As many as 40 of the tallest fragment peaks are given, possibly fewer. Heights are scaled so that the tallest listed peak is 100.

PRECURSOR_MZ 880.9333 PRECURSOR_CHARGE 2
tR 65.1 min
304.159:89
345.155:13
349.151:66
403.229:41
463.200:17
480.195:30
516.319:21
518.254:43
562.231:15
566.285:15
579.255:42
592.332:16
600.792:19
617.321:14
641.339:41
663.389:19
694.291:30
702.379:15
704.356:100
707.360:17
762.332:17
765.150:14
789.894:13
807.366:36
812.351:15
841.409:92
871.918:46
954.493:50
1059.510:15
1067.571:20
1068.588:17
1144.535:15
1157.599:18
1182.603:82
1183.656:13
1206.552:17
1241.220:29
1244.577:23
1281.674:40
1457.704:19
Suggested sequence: AYNMVDIIHSVVDER [0.99]
Monoisotopic mass: 1759.8563 Da
Error: -2.4 ppm
Matched intensity: 66%
Backbone bonds with an ion: 10 of 14
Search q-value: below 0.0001
Species: Homo sapiens
Residues whose order the peaks leave open: A1-N3, V12-D13, E14-R15
Peak annotations: y6 (704.356), y7 (841.409), y2 (304.159), y10 (1182.603), b3 (349.151), y8 (954.493), precursor-H2O 2+ (871.918), y4 (518.254), b5 (579.255), y11 2+ (641.339), y11 (1281.674), b7 (807.366), y9 (1067.571), b13 (1457.704), b5-NH3 (562.231), b10 (1144.535), y5 (617.321), internal-NMV (345.155)

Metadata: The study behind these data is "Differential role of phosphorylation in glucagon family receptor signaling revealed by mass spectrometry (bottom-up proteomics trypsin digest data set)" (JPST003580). Sample organism: Homo sapiens. Sample details: strain: FreeStyle 293-F; material: cells; treatment: vehicle (DMSO); time: 10 min. Protease for the digest: trypsin.